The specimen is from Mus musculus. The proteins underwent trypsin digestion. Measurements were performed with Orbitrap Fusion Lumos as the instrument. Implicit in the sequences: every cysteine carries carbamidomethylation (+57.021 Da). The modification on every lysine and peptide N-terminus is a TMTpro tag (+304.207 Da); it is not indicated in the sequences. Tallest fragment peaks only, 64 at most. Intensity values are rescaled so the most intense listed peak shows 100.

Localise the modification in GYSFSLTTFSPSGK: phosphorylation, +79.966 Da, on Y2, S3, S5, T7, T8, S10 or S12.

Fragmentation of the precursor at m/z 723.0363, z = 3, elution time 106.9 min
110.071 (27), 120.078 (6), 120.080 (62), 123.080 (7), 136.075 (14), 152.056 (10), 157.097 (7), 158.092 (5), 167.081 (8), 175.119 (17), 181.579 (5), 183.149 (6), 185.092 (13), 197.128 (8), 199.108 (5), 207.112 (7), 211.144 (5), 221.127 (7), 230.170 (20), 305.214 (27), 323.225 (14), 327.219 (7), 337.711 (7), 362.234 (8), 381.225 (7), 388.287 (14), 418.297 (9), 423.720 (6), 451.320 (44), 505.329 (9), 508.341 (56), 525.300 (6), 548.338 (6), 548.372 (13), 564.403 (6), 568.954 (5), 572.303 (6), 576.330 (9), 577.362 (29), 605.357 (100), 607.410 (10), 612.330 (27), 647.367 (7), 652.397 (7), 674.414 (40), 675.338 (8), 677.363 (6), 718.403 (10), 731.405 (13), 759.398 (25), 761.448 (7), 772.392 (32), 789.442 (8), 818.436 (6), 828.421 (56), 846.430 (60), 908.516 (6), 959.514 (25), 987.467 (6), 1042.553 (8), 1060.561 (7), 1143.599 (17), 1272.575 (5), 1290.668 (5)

The site of modification is S12; the peptide is GYSFSLTTFSPS[+79.9663]GK. Ion evidence (y3 at 675.338 and y4 at 772.392) fits S12, not S10. The observation of y3 at 675.338 and y4 at 772.392 is consistent with S12 and inconsistent with T8. The evidence from y3 at 675.338, y4 at 772.392 and b7 at 1060.561 fits S12 and not T7.

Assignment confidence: 99%
Peak annotations:
m/z 451.32: y1 +K
m/z 508.34: y2 +G
m/z 675.34: y3 +S[+79.9663]
m/z 772.39: y4 +P
m/z 362.23: b1 +G
m/z 525.30: b2 +Y
m/z 612.33: b3 +S
m/z 759.40: b4 +F
m/z 846.43: b5 +S
m/z 959.51: b6 +L
m/z 1060.56: b7 +T
m/z 577.36: y3-H3PO4
m/z 674.41: y4-H3PO4
m/z 337.71: y4-H3PO4 2+
m/z 761.45: y5-H3PO4
m/z 381.23: y5-H3PO4 2+
m/z 908.52: y6-H3PO4
m/z 828.42: b5-H2O
m/z 1042.55: b7-H2O
m/z 1143.60: b8-H2O
m/z 1290.67: b9-H2O
m/z 731.41: a4
m/z 818.44: a5
m/z 157.10: internal SP-CO
m/z 167.08: internal SP-H2O
m/z 185.09: internal SP
m/z 120.08: imm(F)
m/z 136.08: imm(Y)
m/z 305.21: tag ion